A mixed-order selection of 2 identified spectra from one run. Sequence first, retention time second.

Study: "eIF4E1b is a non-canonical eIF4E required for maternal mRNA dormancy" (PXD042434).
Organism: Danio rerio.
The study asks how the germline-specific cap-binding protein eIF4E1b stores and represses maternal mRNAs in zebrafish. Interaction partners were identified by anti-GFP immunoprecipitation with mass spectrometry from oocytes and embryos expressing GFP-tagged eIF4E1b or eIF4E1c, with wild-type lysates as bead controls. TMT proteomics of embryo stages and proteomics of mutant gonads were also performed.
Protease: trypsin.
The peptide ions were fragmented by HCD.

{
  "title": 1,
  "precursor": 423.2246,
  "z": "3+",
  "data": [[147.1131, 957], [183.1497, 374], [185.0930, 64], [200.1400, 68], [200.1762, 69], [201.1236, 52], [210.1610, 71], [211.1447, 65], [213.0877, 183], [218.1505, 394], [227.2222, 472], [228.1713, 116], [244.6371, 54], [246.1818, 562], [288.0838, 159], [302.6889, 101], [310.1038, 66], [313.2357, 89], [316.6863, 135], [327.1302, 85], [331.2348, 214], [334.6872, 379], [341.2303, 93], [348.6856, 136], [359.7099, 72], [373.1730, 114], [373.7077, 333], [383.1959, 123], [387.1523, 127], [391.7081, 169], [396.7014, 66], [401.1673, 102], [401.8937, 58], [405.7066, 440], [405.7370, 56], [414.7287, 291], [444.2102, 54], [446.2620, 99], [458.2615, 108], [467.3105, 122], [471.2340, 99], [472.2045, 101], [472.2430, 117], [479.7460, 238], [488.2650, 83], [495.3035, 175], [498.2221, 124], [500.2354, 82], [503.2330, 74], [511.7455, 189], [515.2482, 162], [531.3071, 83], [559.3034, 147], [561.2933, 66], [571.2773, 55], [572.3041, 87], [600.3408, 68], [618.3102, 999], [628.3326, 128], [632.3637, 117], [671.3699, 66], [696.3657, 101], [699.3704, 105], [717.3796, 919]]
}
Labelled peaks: y1 147.1131; y2-H2O 228.1713; b4^2+ 244.6371; y2 246.1818; a3 313.2357; int(NPD) 327.1302; b3 341.2303; b6^2+ 348.6856; b7-H2O^2+ 396.7014; precursor-CH4SO^3+ 401.8937; b7^2+ 405.7066; y4 458.2615; b4 488.2650; b5-CH4SO 495.3035; b9-NH3^2+ 503.2330; b9^2+ 511.7455; a5 531.3071; b5 559.3034; y5 572.3041; b6-CH4SO 632.3637; b6 696.3657
Leading candidate: RAIM[Oxidation]AHNPDVK, 0.99
Retention time: 12.5 min

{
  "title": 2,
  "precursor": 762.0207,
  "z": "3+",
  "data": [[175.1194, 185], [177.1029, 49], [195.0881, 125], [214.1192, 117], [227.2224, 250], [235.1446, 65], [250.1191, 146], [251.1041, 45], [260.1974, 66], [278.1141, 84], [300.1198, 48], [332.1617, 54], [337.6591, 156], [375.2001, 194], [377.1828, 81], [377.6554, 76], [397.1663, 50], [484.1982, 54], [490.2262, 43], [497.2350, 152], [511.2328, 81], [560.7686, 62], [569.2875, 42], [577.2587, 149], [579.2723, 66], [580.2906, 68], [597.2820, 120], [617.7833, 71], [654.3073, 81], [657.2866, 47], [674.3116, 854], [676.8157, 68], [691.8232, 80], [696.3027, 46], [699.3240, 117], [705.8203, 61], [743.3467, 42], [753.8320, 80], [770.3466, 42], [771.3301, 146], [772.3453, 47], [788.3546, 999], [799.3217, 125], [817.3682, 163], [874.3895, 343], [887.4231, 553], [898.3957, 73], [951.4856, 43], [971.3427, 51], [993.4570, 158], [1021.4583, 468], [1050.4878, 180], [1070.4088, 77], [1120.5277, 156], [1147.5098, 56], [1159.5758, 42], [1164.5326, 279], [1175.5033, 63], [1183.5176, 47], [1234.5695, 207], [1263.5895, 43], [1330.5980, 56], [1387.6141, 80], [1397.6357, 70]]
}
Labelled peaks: y1 175.1194; int(GH) 195.0881; int(VN) 214.1192; int(NY-CO) 250.1191; int(NY) 278.1141; int(PSD) 300.1198; y6^2+ 337.6591; y3 375.2001; int(VNY) 377.1828; b4 397.1663; b5 484.1982; y4 490.2262; b10^2+ 511.2328; b11^2+ 560.7686; a6 569.2875; y5 577.2587; b6-H2O 579.2723; b6 597.2820; b12^2+ 617.7833; b7 654.3073; y6-NH3 657.2866; y6 674.3116; b13^2+ 699.3240; y7-H2O 770.3466; y7-NH3 771.3301; y7 788.3546; b8 817.3682; b9 874.3895; y8 887.4231; a10 993.4570; b10 1021.4583; y9 1050.4878; b11 1120.5277; y10-NH3 1147.5098; y10 1164.5326; b12 1234.5695; y11 1263.5895; b13 1397.6357
Leading candidate: MAGHSLGYGFVNYVNPSDAER, 0.99
Retention time: 77.3 min